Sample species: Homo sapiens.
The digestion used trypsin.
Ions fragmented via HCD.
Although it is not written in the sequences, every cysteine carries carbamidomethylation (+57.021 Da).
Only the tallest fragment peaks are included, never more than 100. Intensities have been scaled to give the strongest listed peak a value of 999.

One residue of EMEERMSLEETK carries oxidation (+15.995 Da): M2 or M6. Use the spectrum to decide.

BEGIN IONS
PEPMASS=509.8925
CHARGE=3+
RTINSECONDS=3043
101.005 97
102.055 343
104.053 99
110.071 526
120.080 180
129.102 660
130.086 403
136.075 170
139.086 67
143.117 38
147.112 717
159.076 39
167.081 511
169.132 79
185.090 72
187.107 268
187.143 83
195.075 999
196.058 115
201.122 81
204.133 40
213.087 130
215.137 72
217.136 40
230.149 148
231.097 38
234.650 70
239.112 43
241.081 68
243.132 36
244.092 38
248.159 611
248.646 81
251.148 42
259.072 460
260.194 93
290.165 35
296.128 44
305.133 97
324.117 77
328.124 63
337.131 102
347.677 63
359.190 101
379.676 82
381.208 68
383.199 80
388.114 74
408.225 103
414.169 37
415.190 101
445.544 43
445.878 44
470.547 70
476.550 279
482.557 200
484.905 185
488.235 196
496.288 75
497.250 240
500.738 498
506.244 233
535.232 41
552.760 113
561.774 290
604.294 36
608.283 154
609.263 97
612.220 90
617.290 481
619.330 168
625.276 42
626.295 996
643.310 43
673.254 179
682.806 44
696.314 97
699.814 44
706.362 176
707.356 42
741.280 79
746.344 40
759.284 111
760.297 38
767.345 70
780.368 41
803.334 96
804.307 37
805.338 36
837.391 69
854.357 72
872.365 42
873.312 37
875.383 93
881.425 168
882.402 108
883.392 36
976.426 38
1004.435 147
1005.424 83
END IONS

What is seen for y(8)(2+) at 497.250, y(9)(2+) at 561.774 and y(10)(2+) at 626.295 fits M2 and does not fit M6. So it is M2: EM(+15.99)EERMSLEETK.

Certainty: 99%
Marked peaks: 626.295 -> y(10)(2+), 147.112 -> y(1), 129.102 -> y(1)-H2O, 248.159 -> y(2), 617.290 -> y(10)-H2O(2+), 259.072 -> b(2)-H2O, 130.086 -> y(1)-NH3, 102.055 -> a(1), 561.774 -> y(9)(2+), 497.250 -> y(8)(2+), 506.244 -> y(4), 488.235 -> y(4)-H2O, 673.254 -> b(5)-H2O, 706.362 -> y(6), 619.330 -> y(5), 230.149 -> y(2)-H2O, 213.087 -> b(2)-CH4SO, 337.131 -> b(5)-H2O(2+), 415.190 -> internal EER, 359.190 -> y(3)-H2O, 104.053 -> imm(M), 201.122 -> internal SL, 388.114 -> b(3)-H2O, 215.137 -> internal LE-CO, 837.391 -> y(7), 699.814 -> y(11)(2+), 231.097 -> internal ET, 243.132 -> internal LE
Likely interfering peptide: PREIM(+15.99)DAAEDYAK, charge 3, m/z 508.90; its peaks: 381.208 -> y(3), 383.199 -> b(3), 496.288 -> b(4), 625.276 -> y(5), 696.314 -> y(6)